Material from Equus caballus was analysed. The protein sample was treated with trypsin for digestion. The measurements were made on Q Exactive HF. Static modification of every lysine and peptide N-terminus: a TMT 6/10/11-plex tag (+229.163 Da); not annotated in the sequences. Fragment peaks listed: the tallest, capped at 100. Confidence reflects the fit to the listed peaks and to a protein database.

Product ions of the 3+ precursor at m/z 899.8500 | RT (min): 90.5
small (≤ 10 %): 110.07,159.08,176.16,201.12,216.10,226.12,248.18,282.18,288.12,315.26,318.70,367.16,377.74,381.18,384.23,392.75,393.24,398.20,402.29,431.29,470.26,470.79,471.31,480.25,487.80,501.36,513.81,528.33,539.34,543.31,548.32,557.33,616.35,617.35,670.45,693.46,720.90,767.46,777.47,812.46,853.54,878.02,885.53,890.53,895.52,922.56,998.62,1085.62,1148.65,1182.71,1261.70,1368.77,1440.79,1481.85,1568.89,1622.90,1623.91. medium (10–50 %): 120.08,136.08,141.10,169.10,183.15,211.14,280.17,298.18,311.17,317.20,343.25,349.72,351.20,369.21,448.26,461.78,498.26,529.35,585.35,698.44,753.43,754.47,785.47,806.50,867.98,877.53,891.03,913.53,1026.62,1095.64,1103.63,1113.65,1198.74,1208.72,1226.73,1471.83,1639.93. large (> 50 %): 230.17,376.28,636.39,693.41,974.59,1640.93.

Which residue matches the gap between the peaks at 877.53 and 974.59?
A difference of 97.06 is observed; it matches proline (P), residue mass 97.05.

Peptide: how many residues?
22 residues in total.

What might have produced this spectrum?
LQGGLSQLSLPLSAEPALGPYK (confidence 0.99)

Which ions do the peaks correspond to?
693.41 = y4, 974.59 = y7, 230.17 = cleaved tag, 636.39 = y3, 376.28 = y1, 698.44 = b5, 913.53 = b7, 1113.65 = b9, 1095.64 = b9-H2O, 1226.73 = b10, 806.50 = y5, 1208.72 = b10-H2O, 585.35 = b4, 183.15 = int(LP-CO), 1026.62 = b8, 211.14 = int(LP), 169.10 = int(PA), 136.08 = Imm-Y, 785.47 = b6, 280.17 = int(SLP-H2O), 498.26 = int(PLSAE), 1103.63 = y8, 298.18 = int(SLP), 141.10 = int(PA-CO), 877.53 = y6, 343.25 = b1, 1198.74 = a10, 1471.83 = y12, 369.21 = int(PLSA), 318.70 = y3 2+, 885.53 = a7, 471.31 = b2, 1085.62 = y19 2+, 670.45 = a5, 282.18 = int(PAL), 528.33 = b3, 201.12 = int(LS), 1261.70 = y10, 288.12 = int(SAE), 767.46 = b6-H2O, 543.31 = y8-H2O 2+, 487.80 = y7 2+, 159.08 = int(SA), 539.34 = y2, 216.10 = int(SQ), 315.26 = a1, 895.52 = b7-H2O, 998.62 = a8

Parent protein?
Pregnancy zone protein (LOC100061763, F6REX3), residues 180 to 201.

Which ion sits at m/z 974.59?
m/z 974.59 is identified as y7, representing the last 7 residues (PALGPYK), charge 1+.

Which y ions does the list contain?
y1, y2, y3, y4, y5, y6, y7, y8, y10, y12 and y19.